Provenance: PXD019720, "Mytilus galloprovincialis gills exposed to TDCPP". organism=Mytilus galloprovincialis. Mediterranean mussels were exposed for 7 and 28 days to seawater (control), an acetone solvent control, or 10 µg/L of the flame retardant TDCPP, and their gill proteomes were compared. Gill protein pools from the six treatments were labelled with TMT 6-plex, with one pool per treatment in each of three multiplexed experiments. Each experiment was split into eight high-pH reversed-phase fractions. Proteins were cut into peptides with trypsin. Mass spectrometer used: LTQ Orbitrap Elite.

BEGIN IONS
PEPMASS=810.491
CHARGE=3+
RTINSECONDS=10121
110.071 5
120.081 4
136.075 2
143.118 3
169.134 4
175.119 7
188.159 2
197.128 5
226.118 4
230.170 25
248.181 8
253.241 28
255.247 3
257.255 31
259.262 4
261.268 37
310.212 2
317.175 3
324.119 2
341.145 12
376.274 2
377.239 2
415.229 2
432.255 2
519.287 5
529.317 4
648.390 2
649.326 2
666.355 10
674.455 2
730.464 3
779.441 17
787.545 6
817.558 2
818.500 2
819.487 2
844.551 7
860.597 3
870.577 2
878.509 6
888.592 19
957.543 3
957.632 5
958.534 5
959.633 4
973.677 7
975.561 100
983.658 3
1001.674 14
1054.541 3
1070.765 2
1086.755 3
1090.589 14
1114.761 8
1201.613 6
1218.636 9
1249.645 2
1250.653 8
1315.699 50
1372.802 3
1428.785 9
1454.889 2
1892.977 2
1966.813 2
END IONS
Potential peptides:
#1 (tmt)-SK(tmt)LTILPQDPVLFSGSLR (confidence 99%)
Modified residues: a TMT 6/10/11-plex tag on the N-terminus and a TMT 6/10/11-plex tag on K2; Share of listed intensity explained: 66%; Cleavages seen: 14 of 17; Organism: Mytilus galloprovincialis; Neutral mass: 2428.451 Da; Stretches of unproven order: S1-K2, G15-L17
Peak annotations: 120.081 = imm. F; 169.134 = internal-PV-CO; 175.119 = y1; 197.128 = internal-PV; 226.118 = internal-PQ; 230.170 = tag ion; 310.212 = internal-PVL; 341.145 = internal-PQD; 415.229 = y4-NH3; 432.255 = y4; 519.287 = y5; 649.326 = y6-NH3; 666.355 = y6; 674.455 = b2; 779.441 = y7; 787.545 = b3; 860.597 = a4; 870.577 = b4-H2O; 878.509 = y8; 888.592 = b4; 957.543 = y9-H2O; 958.534 = y9-NH3; 973.677 = a5; 975.561 = y9; 983.658 = b5-H2O; 1001.674 = b5; 1090.589 = y10; 1114.761 = b6; 1201.613 = y11-NH3; 1218.636 = y11; 1315.699 = y12; 1428.785 = y13; 1454.889 = b9